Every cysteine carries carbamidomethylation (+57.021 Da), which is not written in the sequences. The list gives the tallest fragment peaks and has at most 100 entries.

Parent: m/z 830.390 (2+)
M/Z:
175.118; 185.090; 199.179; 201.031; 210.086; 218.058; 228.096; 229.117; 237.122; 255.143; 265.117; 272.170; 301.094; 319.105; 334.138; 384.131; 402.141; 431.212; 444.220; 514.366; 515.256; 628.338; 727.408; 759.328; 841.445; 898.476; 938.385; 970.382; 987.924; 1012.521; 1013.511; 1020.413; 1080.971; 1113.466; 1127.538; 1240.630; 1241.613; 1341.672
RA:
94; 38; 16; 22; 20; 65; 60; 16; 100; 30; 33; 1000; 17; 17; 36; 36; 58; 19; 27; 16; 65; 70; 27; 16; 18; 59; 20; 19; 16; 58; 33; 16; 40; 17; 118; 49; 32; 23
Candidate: GCTTLDNGNVLAGDPR
Confidence in the match: 99%
PTMs: only the fixed ones
Elemental formula: C66H110N22O26S
Share of listed intensity explained: 76%
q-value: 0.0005
Matched peaks: [(175.12, "y1"), (272.17, "y2"), (444.22, "y4"), (515.26, "y5"), (628.34, "y6"), (727.41, "y7"), (841.45, "y8"), (898.48, "y9"), (1012.52, "y10"), (1127.54, "y11"), (1240.63, "y12"), (1341.67, "y13"), (218.06, "b2"), (319.11, "b3"), (255.14, "y2-NH3"), (301.09, "b3-H2O"), (402.14, "b4-H2O"), (229.12, "internal LD"), (431.21, "internal TTLD")]

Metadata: Cleavage enzyme: trypsin. How were the spectra acquired? On Q Exactive, using HCD.